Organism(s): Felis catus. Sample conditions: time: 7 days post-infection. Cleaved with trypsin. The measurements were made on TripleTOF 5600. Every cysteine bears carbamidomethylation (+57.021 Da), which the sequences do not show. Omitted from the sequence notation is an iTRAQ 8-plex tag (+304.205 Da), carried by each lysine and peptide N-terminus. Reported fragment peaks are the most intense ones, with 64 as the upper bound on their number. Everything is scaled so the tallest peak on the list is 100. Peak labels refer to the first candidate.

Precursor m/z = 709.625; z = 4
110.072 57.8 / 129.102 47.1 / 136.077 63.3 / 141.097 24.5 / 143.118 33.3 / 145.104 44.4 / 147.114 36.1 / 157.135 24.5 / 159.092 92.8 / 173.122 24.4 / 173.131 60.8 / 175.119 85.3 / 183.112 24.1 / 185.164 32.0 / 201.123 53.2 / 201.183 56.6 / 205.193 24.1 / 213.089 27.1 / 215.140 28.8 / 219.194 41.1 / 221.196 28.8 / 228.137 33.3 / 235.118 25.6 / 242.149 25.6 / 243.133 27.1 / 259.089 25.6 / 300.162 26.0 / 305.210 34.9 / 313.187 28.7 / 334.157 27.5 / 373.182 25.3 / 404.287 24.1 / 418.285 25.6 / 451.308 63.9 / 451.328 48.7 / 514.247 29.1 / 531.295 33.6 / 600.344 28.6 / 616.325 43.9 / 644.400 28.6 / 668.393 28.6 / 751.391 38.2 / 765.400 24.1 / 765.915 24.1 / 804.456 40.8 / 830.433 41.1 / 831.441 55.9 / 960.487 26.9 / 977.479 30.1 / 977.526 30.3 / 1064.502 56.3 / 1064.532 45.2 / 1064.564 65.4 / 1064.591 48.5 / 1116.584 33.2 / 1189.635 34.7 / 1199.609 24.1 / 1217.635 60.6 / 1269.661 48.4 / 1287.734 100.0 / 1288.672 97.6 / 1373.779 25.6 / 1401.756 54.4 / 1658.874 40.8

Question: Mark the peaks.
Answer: [(175.119, "y1"), (531.295, "y4"), (977.526, "y7"), (1064.564, "y8"), (804.456, "b4"), (1116.584, "b8"), (1217.635, "b9"), (1288.672, "b10"), (1401.756, "b11"), (765.400, "b12++"), (1658.874, "b13"), (960.487, "y7-NH3"), (765.915, "y12-NH3++"), (1199.609, "b9-H2O"), (313.187, "ALQ internal"), (159.092, "imm. W")]

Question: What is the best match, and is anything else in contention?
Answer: LDRDPASGTALQEISFWLNLER
Posterior probability: 99%

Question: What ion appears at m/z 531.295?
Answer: The ion y4 gives the peak at m/z 531.295; it corresponds to the last 4 residues (NLER), charge 1+.

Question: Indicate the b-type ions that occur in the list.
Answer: b4, b8, b9, b10, b11, b12 and b13.

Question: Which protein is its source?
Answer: AAA+ ATPase domain-containing protein (DYNC1H1, A0ABI7XU61), residues 262 to 283.